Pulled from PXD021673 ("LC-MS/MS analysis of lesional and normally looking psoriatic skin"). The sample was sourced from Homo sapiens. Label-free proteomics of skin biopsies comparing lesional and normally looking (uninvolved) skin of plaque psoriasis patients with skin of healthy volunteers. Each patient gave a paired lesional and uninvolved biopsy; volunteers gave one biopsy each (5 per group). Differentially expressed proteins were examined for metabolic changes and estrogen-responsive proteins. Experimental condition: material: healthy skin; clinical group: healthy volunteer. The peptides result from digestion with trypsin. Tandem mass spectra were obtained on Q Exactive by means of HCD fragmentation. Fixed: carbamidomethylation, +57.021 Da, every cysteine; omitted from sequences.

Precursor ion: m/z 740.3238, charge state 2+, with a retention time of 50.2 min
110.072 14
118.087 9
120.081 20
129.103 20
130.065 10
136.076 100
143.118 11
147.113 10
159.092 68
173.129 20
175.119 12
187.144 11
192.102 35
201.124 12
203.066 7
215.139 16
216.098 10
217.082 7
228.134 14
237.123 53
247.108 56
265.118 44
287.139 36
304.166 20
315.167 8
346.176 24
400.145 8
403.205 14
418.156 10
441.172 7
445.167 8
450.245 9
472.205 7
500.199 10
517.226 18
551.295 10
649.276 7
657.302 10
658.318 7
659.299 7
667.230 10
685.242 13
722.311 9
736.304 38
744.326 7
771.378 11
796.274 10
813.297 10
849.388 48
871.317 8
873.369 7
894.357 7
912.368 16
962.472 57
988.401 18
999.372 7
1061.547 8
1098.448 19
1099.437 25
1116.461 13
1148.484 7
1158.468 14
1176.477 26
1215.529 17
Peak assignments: y1 +V 118.09, y2 +W 304.17, y5 +HSE 657.30, y6 +S 744.33, y7 +E 873.37, y8 +D 988.40, y9 +Q 1116.46, y10 +V 1215.53, b2 +YT 265.12, b6 736.30, b10 1176.48, y9-H2O 1098.45, y9-NH3 1099.44, b2-H2O 247.11, b3-H2O 346.18, b10-H2O 1158.47, a2 237.12, a10 1148.48, TV-CO internal 173.13, TV internal 201.12, ES internal 217.08, VQ internal 228.13, ESHS internal 441.17, VQDE internal 472.21, imm(H) 110.07, imm(Y) 136.08, imm(W) 159.09
Matches:
* YTVQDESHSEWV | very high
Protein match: Small ribosomal subunit protein RACK1 (RACK1, P63244); Protein positions: 140-151; Organism: Homo sapiens; Neutral mass: 1478.633 Da; Termini: one end was not made by the enzyme